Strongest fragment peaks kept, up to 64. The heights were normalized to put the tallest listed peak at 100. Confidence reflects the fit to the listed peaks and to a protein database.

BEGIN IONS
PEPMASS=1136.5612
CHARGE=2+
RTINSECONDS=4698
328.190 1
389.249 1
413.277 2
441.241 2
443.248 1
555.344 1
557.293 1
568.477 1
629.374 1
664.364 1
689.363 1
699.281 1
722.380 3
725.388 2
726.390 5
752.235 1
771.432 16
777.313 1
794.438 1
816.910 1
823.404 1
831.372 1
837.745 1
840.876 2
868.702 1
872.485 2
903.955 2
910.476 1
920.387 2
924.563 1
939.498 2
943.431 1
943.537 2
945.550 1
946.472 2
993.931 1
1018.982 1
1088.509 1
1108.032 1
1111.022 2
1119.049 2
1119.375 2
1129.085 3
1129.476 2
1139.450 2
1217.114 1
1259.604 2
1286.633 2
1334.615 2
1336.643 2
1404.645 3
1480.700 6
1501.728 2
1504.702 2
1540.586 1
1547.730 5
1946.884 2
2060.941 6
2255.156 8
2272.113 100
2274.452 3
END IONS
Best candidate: NQVVGQVNVEM(ox)DATPGIDLTR
Probability correct: 90%
Monoisotopic mass: 2271.1165 Da
Precursor mass error: -3.8 ppm
Intensity explained: 56%
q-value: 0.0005
Protein match: Keratin, type I cytoskeletal 13 (KRT13, P13646)
Position in protein: 252-272
Taxon: Homo sapiens
Observed mass: 2271.108 Da
Cleavage: one end was not made by the enzyme
Interpreted peaks:
| m/z | ion |
|---|---|
| 389.249 | y3 +LTR |
| 771.432 | y7 |
| 872.485 | y8 +T |
| 1334.615 | y12 |
| 1547.730 | y14 +NV |
| 441.241 | b4 |
| 725.388 | b7 +GQV |
| 1336.643 | b13-CH4SO |
| 2272.113 | parent |

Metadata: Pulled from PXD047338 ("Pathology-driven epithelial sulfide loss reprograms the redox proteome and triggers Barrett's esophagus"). The biological material was derived from Homo sapiens. Sample details: material: esophageal biopsy. enzyme=trypsin. Spectrometer: timsTOF Pro 2.